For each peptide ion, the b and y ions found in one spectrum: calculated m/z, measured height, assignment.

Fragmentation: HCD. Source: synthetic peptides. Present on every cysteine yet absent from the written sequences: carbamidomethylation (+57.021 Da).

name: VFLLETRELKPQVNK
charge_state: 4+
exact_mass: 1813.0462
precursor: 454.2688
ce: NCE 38
mz_array: [147.113,247.144,261.156,293.171,357.219,360.224,360.228,404.907,485.616,485.617,488.283,523.310,556.333,585.336,606.857,671.378,713.430,727.920,727.922,784.462,826.515,955.557]
intensity_array: [27.1,36.8,76.6,24.0,3.2,44.1,44.1,2.7,8.5,8.5,11.8,8.1,3.3,100.0,33.4,55.1,8.2,89.1,89.1,13.2,3.3,2.1]
assignment: ["y1","b2","y2","y5^2","y6^2","y3","b3","y10^3","y12^3","b12^3","y4","y13^3","y9^2","y5","y10^2","y11^2","y6","y12^2","b12^2","y13^2","y7","y8"]

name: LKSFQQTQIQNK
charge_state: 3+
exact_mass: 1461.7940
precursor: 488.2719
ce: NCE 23
mz_array: [147.113,195.111,242.186,251.653,261.156,302.676,315.682,329.218,366.206,366.706,389.214,417.229,430.235,481.259,494.265,502.298,537.801,567.799,601.830,604.345,611.315,630.357,658.852,675.362,731.405,732.404,833.452,859.463,961.510,987.522,1074.594]
intensity_array: [6.8,0.7,31.4,6.0,22.3,13.1,6.1,2.9,17.9,28.4,35.0,24.2,11.2,20.1,7.4,100.0,6.9,2.2,4.2,23.4,14.3,77.2,3.2,33.9,63.9,38.4,9.9,14.6,13.1,1.2,2.2]
assignment: ["y1","y3^2","b2","y4^2","y2","b5^2","y5^2","b3","y6^2","b6^2","y3","b7^2","y7^2","b8^2","y8^2","y4","b9^2","y9^2","b10^2","b5","y10^2","y5","b11^2","y11^2","y6","b6","b7","y7","b8","y8","b9"]

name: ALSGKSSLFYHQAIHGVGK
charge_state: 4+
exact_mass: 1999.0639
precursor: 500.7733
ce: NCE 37
mz_array: [147.113,185.128,204.134,249.145,303.203,316.174,316.179,360.224,473.764,497.283,544.309,555.296,557.970,605.988,610.367,628.830,631.341,660.341,681.404,685.372,695.859,728.888,744.425,772.404,809.463,946.522,1109.585,1256.653,1319.674]
intensity_array: [63.8,43.6,100.0,12.7,25.4,17.8,17.8,88.0,64.7,78.6,6.3,24.3,6.8,15.8,25.5,25.2,17.9,18.5,57.4,20.1,7.4,21.6,11.0,46.9,48.2,39.3,11.2,8.0,7.9]
assignment: ["y1","b2","y2","y5^2","y3","b7^2","y9^3","y4","y9^2","y5","b6","y10^2","y15^3","y17^3","y6","y11^2","b7","b12^2","y7","y12^2","b13^2","y13^2","b8","y14^2","y8","y9","y10","y11","b12"]

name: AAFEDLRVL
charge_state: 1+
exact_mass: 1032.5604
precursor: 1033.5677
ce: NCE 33
mz_array: [231.170,290.150,387.271,419.193,500.355,534.219,615.382,647.304,803.405,902.473]
intensity_array: [1.4,6.7,12.6,4.3,100.0,11.6,10.7,5.0,23.5,4.1]
assignment: ["y2","b3","y3","b4","y4","b5","y5","b6","b7","b8"]

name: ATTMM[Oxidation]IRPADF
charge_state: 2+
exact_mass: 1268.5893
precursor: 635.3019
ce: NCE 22
mz_array: [166.086,173.092,281.113,405.180,449.203,498.736,549.260,552.216,552.762,599.783,605.304,665.300,718.388,821.401,865.424,989.491,996.464,1097.512,1104.518]
intensity_array: [10.4,22.5,11.9,7.2,100.0,24.0,69.0,13.1,22.7,15.1,68.6,15.8,50.5,98.6,75.2,15.2,39.1,49.8,15.8]
assignment: ["y1","b2","y2","b4","y4","y8^2","y9^2","b5","b10^2","y10^2","y5","b6","y6","b7","y7","b9","y8","y9","b10"]

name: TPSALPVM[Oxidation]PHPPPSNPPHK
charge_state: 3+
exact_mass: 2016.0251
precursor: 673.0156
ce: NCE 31
mz_array: [147.113,199.108,284.172,286.140,357.177,381.224,437.233,470.261,478.277,485.759,554.288,602.815,676.332,774.393,776.405,830.935,866.454,867.438,873.458,909.970,910.470,970.510,1204.622]
intensity_array: [10.8,23.3,2.6,4.0,18.8,3.4,4.4,16.2,26.0,24.9,3.3,6.4,3.2,100.0,8.3,14.1,15.0,8.3,11.9,33.3,31.8,51.7,13.3]
assignment: ["y1","b2","y2","b3","b4","y3","y8^2","b5","y4","y9^2","y10^2","y11^2","y12^2","y14^2","y7","y15^2","y16^2","b17^2","y8","y17^2","b9","y9","y11"]

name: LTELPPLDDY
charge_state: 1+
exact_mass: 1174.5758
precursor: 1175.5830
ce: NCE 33
mz_array: [182.081,215.139,297.108,344.182,412.135,457.266,525.219,554.318,622.272,651.371,719.325,764.455,832.409]
intensity_array: [0.4,2.0,0.6,4.8,0.5,0.9,0.4,0.8,12.4,1.3,100.0,1.1,2.0]
assignment: ["y1","b2","y2","b3","y3","b4","y4","b5","y5","b6","y6","b7","y7"]

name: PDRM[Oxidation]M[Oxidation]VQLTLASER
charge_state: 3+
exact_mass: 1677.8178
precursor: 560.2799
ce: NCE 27
mz_array: [175.119,213.087,258.615,288.161,304.162,332.133,338.685,369.188,381.667,391.194,395.227,445.697,459.256,462.231,502.239,516.224,552.762,575.315,609.305,644.823,663.259,676.362,688.339,733.876,762.327,789.446,791.390,890.386,917.505,1003.470,1104.518]
intensity_array: [8.9,3.9,0.9,3.9,2.5,13.8,4.4,1.5,21.5,20.1,1.6,100.0,1.2,64.6,36.6,1.8,30.2,65.9,6.9,2.1,5.0,91.4,1.4,5.6,14.8,54.1,10.4,11.2,17.4,5.0,1.5]
assignment: ["y1","b2","b4^2","y5^2","y2","b5^2","y6^2","b3","b6^2","y3","y7^2","b7^2","y8^2","y4","b8^2","b4","b9^2","y5","b10^2","b11^2","b5","y6","b12^2","y12^2","b6","y7","y13^2","b7","y8","b8","b9"]

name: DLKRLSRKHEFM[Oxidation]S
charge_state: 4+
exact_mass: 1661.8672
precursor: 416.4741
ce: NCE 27
mz_array: [106.050,229.118,253.085,257.161,313.703,333.214,421.914,435.269,470.937,478.926,516.621,519.949,567.846,632.368,705.902]
intensity_array: [61.3,5.3,4.8,2.2,1.9,1.6,11.7,2.0,91.3,12.8,3.9,100.0,3.4,7.0,4.4]
assignment: ["y1","b2","y2","b4^2","b5^2","b8^3","b10^3","b7^2","b11^3","y11^3","y12^3","b12^3","b9^2","b10^2","b11^2"]

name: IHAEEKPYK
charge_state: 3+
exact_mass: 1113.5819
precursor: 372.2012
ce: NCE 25
mz_array: [147.113,204.118,251.150,268.166,310.176,332.687,354.687,403.214,407.229,451.230,484.745,580.273,664.366,708.367]
intensity_array: [27.9,38.9,1.0,6.8,25.6,1.2,2.7,11.2,100.0,16.0,16.3,38.2,2.8,6.9]
assignment: ["y1","y3^2","b2","y4^2","y2","y5^2","b6^2","b7^2","y3","b4","b8^2","b5","y5","b6"]

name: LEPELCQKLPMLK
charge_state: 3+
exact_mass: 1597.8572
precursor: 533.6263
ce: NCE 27
mz_array: [147.113,243.134,260.197,340.187,365.238,391.237,429.267,488.290,509.283,565.825,601.374,630.346,678.873,726.883,729.469,743.394,857.528,1017.558,1130.642]
intensity_array: [1.8,18.4,1.5,1.4,0.2,0.4,0.2,6.9,1.0,6.0,1.9,3.3,100.0,0.7,1.2,1.6,0.9,1.7,1.3]
assignment: ["y1","b2","y2","b3","y6^2","y3","y7^2","y4","y8^2","y9^2","y5","y10^2","y11^2","b12^2","y6","y12^2","y7","y8","y9"]

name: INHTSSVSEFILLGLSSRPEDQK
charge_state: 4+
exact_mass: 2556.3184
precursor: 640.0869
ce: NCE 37
mz_array: [147.113,228.134,275.171,365.193,466.241,558.786,615.328,640.305,671.870,728.412,739.373,859.427,946.459,1059.543,1102.516,1116.564,1215.600]
intensity_array: [65.6,19.8,48.7,27.9,21.1,57.9,78.5,100.0,70.3,33.3,42.9,99.4,70.7,35.6,71.8,97.6,25.3]
assignment: ["y1","b2","y2","b3","b4","y10^2","y11^2","b6","y12^2","y13^2","b7","y7","y8","y9","b10","y10","b11"]